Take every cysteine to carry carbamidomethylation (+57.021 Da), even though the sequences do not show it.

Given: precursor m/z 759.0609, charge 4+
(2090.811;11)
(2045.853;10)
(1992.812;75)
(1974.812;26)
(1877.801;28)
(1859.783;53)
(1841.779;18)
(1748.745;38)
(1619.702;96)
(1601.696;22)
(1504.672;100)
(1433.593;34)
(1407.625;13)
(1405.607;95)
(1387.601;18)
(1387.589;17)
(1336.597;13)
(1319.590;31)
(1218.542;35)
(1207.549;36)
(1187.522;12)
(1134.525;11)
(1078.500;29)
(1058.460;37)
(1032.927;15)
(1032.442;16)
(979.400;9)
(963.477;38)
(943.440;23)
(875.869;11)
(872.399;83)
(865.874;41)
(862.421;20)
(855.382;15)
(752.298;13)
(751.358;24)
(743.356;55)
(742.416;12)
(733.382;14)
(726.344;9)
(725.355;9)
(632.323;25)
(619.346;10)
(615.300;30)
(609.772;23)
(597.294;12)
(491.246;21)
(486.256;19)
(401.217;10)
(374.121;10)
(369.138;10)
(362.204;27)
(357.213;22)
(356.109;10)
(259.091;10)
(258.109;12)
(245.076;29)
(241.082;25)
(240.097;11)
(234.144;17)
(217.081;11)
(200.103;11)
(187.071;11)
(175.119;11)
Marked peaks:
187.071  int(AD)
217.081  int(DT)
234.144  y2
240.097  int(EQ-H2O)
241.082  int(EE-H2O)
245.076  int(DE)
258.109  int(EQ)
259.091  int(EE)
356.109  int(DEE-H2O)
357.213  b3
362.204  y4
374.121  int(DEE)
486.256  b4
491.246  y5
597.294  b5-H2O
615.300  b5
619.346  y6
725.355  b6-H2O
726.344  b6-NH3
733.382  y7
743.356  b6
752.298  y13^2
855.382  b7-NH3
862.421  y8
872.399  b7
943.440  b8
963.477  y9
1032.442  y19-H3PO4^2
1058.460  b9
1078.500  y10
1187.522  b10
1207.549  y11
1336.597  y12
1405.607  y13-H3PO4
1504.672  y14-H3PO4
1619.702  y15-H3PO4
1748.745  y16-H3PO4
1877.801  y17-H3PO4
1992.812  y18-H3PO4
2090.811  y18
Proposed peptides:
1) KVEEEQEADEEDVS(+79.97)EEDTENKEGASK, 98%
Modified residues: phosphorylation on S14
Calculated monoisotopic mass: 3032.2143 Da
Mass error: +0.1 ppm
Matched intensity: 70%
Bonds covered: 19 of 25
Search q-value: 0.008
Protein match: Thioredoxin-related transmembrane protein 1 (Tmx1, G3ILB1)
Protein's organism: Cricetulus griseus
Measured neutral mass: 3032.214 Da
Residues whose order the peaks leave open: K1-E3, E11-V13, G23-A24, S25-K26

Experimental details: Origin (species): Cricetulus griseus. Conditions of this sample: strain: CHO cells; material: cells; extract: membrane fraction. Digestion of the proteins employed trypsin. Analysis was carried out on Q Exactive HF. Multiply charged fragments may be listed at their singly charged m/z, since the data were charge-deconvoluted.